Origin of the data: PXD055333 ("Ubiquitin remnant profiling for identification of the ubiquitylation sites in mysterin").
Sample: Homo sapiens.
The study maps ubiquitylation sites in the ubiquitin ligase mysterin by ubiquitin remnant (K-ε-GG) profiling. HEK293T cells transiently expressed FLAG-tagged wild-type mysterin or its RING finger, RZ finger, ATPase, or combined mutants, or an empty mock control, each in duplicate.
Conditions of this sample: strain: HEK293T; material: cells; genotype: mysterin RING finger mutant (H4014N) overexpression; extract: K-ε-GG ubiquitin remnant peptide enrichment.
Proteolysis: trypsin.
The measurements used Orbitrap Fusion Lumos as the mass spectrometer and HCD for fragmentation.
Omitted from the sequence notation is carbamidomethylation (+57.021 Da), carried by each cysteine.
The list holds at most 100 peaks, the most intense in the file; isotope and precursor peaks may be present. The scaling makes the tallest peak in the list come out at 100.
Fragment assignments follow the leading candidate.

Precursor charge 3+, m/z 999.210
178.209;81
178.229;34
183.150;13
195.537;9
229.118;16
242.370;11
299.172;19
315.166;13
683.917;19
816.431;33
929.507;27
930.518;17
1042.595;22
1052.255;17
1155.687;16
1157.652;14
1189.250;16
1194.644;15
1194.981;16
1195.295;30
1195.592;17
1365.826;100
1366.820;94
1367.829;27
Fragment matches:
229.118 → b2
299.172 → int LNA
315.166 → int ISN
816.431 → y6
929.507 → y7
930.518 → y7 iso1
1042.595 → y8
1155.687 → y9
1365.826 → y11
1366.820 → y11 iso1
1367.829 → y11 iso2
Candidate: VELNALMTDETISNVPILILGNK[GG]IDR - tentative
Measured neutral mass: 2994.608 Da